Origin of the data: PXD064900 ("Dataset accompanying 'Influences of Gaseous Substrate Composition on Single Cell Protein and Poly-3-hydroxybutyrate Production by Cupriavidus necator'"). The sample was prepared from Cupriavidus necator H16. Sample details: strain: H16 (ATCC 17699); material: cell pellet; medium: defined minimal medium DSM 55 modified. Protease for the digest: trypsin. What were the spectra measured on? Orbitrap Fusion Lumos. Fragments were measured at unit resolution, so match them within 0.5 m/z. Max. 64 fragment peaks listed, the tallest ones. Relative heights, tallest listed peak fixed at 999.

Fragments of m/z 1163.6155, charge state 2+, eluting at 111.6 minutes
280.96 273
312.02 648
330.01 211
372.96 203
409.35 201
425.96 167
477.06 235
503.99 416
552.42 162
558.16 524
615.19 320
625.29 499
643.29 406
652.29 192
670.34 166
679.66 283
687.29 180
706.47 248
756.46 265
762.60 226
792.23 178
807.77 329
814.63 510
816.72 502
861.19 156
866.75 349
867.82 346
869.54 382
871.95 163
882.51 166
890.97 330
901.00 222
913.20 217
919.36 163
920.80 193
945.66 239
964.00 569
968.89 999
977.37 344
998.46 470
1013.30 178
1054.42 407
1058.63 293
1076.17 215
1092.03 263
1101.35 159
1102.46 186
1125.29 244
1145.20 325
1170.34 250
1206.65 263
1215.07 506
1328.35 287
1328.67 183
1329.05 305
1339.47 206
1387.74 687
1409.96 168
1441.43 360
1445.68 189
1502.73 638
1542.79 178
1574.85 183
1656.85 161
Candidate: IEIGKENTIIIDGAGDAAAIEGR
ID confidence: fairly high
Also possible: nothing close
Modified residues: none | Chemical formula: C99H168N28O36 | Monoisotopic mass: 2325.2176 Da | Error: -0.5 ppm | Explained intensity: 14% | Bonds covered: 7 of 22 | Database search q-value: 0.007 | Species: Cupriavidus necator | Measured neutral mass: 2325.216 Da
Explained peaks:
| m/z | ion |
|---|---|
| 998.46 | b9 |
| 1441.43 | y15 |
| 756.46 | a7 |
| 1206.65 | b11-H2O |
| 1339.47 | b12 |
| 652.29 | b6-H2O |
| 1102.46 | y12 |
| 1328.67 | y14 |
| 687.29 | y7 |
| 1542.79 | y16 |
| 670.34 | b6 |
| 1656.85 | y17 |